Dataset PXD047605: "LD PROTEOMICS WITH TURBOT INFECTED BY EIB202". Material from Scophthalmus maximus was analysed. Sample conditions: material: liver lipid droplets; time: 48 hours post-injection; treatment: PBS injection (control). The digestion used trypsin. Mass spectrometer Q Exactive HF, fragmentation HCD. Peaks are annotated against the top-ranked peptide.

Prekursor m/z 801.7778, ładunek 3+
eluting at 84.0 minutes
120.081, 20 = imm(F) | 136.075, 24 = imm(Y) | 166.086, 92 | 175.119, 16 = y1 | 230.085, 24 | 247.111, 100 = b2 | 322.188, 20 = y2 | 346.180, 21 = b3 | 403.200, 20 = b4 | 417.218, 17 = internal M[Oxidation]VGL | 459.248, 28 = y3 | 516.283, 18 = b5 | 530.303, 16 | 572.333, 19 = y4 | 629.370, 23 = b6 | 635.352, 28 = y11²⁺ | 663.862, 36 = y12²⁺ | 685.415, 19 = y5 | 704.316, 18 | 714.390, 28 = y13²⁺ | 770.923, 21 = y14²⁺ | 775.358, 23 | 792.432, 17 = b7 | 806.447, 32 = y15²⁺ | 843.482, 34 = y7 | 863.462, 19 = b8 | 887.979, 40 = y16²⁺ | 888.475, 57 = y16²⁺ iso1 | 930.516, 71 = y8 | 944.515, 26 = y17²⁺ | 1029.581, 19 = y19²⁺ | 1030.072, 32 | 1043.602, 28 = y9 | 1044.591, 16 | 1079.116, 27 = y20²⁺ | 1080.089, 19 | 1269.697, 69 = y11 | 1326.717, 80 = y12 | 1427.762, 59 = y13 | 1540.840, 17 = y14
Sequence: VM[Oxidation]VGLLYALTGPELSSALLHFR (confident, 99%)
Calculated mass: 2402.3032 Da; Mass error: +3.5 ppm; Matched intensity: 82%; Bond coverage: 18 of 21; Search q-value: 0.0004; Source protein: Microsomal glutathione S-transferase 1 (MGST1, A0A2U9BAV4); Taxon: Scophthalmus maximus; Termini: one end was not made by the enzyme